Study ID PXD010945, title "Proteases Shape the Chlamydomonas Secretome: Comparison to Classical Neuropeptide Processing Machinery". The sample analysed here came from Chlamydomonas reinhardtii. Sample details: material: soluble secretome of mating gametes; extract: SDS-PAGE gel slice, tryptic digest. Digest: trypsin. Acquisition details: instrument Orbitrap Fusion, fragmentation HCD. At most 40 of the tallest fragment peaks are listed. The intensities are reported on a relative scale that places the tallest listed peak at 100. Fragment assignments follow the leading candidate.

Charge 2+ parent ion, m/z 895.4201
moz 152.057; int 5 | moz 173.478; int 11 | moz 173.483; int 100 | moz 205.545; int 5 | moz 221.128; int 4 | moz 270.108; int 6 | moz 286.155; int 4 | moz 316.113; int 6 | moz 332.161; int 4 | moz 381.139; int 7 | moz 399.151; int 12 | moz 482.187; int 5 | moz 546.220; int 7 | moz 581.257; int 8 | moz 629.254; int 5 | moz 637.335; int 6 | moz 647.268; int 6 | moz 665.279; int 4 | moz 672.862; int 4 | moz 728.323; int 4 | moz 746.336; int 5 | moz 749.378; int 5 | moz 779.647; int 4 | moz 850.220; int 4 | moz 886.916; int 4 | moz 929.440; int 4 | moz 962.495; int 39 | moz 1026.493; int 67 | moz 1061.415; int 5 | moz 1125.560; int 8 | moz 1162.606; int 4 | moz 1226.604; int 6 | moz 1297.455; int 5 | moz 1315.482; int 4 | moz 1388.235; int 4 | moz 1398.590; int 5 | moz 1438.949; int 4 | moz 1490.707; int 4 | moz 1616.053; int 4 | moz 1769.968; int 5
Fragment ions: {"b3": 316.113, "b4-H2O": 399.151, "b5-H2O": 546.220, "y5": 637.335, "b6-H2O": 647.268, "b6": 665.279, "b7-H2O": 746.336, "y7": 929.440, "y8-CH4SO": 962.495, "y8": 1026.493, "y9": 1125.560, "y10-CH4SO": 1162.606, "y10": 1226.604}
Candidate sequences:
1. EDATFTVPYELTM[+15.9949]TR	90%
Error: +0.9 ppm
Protein's organism: Chlamydomonas reinhardtii
Measured neutral mass: 1788.826 Da
Residues the ladder does not order: E1-A3, T4-F5, Y9-E10, L11-R15